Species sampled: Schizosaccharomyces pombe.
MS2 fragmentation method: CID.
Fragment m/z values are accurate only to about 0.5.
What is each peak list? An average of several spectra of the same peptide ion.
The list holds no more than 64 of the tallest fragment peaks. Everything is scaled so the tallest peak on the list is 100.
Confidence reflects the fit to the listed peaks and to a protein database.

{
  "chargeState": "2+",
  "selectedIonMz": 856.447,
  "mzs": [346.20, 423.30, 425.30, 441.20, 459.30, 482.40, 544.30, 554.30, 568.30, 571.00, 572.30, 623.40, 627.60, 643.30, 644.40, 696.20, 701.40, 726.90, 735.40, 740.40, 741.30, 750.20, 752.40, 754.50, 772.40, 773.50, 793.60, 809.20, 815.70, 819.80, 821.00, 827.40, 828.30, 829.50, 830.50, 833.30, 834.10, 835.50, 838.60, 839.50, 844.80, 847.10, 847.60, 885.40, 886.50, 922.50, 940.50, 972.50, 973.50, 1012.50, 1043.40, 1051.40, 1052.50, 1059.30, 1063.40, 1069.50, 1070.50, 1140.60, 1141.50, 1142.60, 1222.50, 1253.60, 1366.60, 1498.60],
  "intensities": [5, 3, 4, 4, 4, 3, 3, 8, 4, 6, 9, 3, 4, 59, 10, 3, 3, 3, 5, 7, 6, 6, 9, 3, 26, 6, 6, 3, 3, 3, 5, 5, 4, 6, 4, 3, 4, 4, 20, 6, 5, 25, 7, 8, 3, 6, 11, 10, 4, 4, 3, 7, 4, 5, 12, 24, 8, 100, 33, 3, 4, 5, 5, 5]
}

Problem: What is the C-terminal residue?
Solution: It is arginine (R).

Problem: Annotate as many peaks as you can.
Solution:
346.20 y3
643.30 y6
772.40 y7
885.40 y8
972.50 y9
1140.60 y11
571.00 y11^2
735.40 y14^2
572.30 b5
740.40 b7
827.40 b8
940.50 b9
1069.50 b10
1366.60 b13
441.20 b4-18
554.30 b5-18
922.50 b9-18
544.30 a5
847.10 prec-18^2
644.40 y6 M+1
773.50 y7 M+1
886.50 y8 M+1
973.50 y9 M+1
1070.50 b10 M+1
1141.50 y11 M+1

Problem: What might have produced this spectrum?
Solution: {"LESELPASLEPSIGNR": "confident, 99%"}